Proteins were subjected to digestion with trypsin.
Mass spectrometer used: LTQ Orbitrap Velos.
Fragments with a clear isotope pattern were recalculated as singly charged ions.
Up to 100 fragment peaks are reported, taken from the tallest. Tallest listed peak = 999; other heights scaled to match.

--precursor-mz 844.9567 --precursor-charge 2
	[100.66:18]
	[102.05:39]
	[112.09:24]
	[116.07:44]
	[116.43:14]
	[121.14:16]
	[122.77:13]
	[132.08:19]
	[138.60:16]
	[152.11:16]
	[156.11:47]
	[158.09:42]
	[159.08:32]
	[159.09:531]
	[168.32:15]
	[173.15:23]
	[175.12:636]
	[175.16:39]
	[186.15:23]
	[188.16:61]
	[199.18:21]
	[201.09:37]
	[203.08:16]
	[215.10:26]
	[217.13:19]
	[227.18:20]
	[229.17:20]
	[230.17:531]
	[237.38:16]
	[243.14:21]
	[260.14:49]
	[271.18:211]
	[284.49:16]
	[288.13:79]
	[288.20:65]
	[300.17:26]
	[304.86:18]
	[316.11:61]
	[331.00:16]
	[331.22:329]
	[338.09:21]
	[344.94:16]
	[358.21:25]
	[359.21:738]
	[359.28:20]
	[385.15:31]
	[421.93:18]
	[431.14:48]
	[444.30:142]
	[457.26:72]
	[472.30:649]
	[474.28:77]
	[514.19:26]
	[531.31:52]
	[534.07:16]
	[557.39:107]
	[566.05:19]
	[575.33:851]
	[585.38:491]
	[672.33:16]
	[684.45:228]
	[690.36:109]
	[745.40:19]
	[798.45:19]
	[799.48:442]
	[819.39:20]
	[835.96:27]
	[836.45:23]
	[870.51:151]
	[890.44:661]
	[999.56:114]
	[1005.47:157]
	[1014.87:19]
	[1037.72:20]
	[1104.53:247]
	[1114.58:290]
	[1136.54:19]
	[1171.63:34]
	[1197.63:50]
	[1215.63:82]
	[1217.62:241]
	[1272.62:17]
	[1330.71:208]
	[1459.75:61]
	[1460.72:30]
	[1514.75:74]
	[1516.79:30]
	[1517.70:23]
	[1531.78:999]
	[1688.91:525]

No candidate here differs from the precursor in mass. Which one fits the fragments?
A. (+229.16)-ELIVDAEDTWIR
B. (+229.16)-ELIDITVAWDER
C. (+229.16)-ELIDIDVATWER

A.

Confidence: 99%
Assigned peaks: [(102.05, "imm(E)"), (112.09, "imm(R-17)"), (158.09, "y1-17"), (159.09, "imm(W)"), (175.12, "y1"), (199.18, "int LI-28"), (201.09, "int AE"), (215.10, "int VD"), (227.18, "int LI"), (230.17, "cleaved tag"), (260.14, "int TW-28"), (271.18, "y2-17"), (288.13, "int TW"), (288.20, "y2"), (300.17, "int WI"), (316.11, "int DAE"), (331.22, "a1"), (359.21, "b1"), (431.14, "int DAED"), (444.30, "a2"), (457.26, "y3-17"), (472.30, "b2"), (474.28, "y3"), (557.39, "a3"), (575.33, "y4"), (585.38, "b3"), (684.45, "b4"), (690.36, "y5"), (799.48, "b5"), (835.96, "precursor-18^2+"), (836.45, "precursor-17^2+"), (870.51, "b6"), (890.44, "y7"), (999.56, "b7"), (1005.47, "y8"), (1104.53, "y9"), (1114.58, "b8"), (1197.63, "b9-18"), (1215.63, "b9"), (1217.62, "y10"), (1330.71, "y11"), (1688.91, "precursor")]